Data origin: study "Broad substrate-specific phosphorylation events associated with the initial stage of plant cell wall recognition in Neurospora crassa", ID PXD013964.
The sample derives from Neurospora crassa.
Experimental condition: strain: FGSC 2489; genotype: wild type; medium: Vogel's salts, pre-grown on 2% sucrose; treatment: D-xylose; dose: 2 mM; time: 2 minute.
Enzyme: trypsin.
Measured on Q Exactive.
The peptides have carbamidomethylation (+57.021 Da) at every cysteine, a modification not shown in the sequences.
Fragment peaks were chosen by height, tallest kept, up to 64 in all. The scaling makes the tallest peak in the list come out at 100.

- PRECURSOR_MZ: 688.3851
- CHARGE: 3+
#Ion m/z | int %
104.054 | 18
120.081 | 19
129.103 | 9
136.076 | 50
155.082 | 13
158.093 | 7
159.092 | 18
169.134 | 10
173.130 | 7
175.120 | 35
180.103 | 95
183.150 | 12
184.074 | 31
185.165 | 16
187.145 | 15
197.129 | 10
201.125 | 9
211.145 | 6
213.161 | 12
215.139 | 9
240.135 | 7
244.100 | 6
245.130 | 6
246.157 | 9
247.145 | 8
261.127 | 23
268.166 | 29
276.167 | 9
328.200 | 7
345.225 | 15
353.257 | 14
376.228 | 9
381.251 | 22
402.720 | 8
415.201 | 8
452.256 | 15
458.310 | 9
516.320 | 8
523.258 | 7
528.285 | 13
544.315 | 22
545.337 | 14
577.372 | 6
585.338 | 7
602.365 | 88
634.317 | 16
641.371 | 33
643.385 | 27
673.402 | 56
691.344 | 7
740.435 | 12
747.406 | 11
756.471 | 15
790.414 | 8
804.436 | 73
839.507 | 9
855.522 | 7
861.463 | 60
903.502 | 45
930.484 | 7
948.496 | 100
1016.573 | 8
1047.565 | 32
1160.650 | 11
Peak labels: 175.120 y1 | 246.157 y2 | 345.225 y3 | 458.310 y4 | 545.337 y5 | 602.365 y6 | 673.402 y7 | 402.720 y8++ | 861.463 y9 | 948.496 y10 | 1047.565 y11 | 1160.650 y12 | 261.127 b2 | 415.201 b4 | 528.285 b5 | 641.371 b6 | 804.436 b7 | 903.502 b8 | 158.093 y1-NH3 | 328.200 y3-NH3 | 585.338 y6-NH3 | 930.484 y10-H2O | 197.129 b2-CH4SO | 577.372 b6-CH4SO | 740.435 b7-CH4SO | 839.507 b8-CH4SO | 155.082 int. PG | 173.130 int. SI-CO | 185.165 int. VL-CO | 201.125 int. SI | 213.161 int. VL | 268.166 int. PGL | 381.251 int. PGLI | 544.315 int. PGLIY | 643.385 int. PGLIYV | 104.054 imm M | 136.076 imm Y
Rank 1: LM(ox)PGLIYVLVSGMAGSIVAR (secure, 99%)
Elemental formula: C93H159N23O25S2
Precursor mass error: +0.8 ppm
Matched intensity: 71%
Protein: MICOS complex subunit (NCU02064, Q7SEZ9)
Location: 169-188
Organism: Neurospora crassa